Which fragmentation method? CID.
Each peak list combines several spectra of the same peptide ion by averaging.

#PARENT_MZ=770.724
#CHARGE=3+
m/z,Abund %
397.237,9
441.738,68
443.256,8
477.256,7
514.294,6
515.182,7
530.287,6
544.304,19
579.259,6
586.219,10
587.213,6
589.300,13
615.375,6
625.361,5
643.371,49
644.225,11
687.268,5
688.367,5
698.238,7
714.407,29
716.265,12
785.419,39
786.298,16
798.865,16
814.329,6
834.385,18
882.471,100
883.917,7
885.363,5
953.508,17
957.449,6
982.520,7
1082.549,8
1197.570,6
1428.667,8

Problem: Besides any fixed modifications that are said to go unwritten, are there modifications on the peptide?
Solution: No, nothing to report.

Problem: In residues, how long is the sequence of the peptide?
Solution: It has 21 residues.

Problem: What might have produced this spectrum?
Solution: LSPVFVAGPNMDEAPPVWIDR
Probability: 99%

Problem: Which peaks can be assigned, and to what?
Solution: b4 = 397.237; y7^2 = 441.738; PVFV internal = 443.256; y8^2 = 477.256; PVFVA internal = 514.294; b5 = 544.304; PNMDE internal = 587.213; y4 = 589.300; a6 = 615.375; b6-H2O = 625.361; b6 = 643.371; y5 = 688.367; b7 = 714.407; y6 = 785.419; y14^2 = 798.865; y15^2 = 834.385; y7 = 882.471; y16^2 = 883.917; y8 = 953.508; y17^2 = 957.449; b10 = 982.520; y9 = 1082.549; y10 = 1197.570; b14 = 1428.667

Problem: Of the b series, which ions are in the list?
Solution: b4, b5, b6, b7, b10 and b14.

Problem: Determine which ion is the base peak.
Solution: m/z 882.471 is labelled y7, which refers to the last 7 residues (PPVWIDR), charge 1+.

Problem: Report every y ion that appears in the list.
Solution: y4, y5, y6, y7, y8, y9, y10, y14, y15, y16 and y17.

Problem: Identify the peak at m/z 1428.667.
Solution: Peak m/z 1428.667 -> b14: the first 14 residues (LSPVFVAGPNMDEA), charge 1+.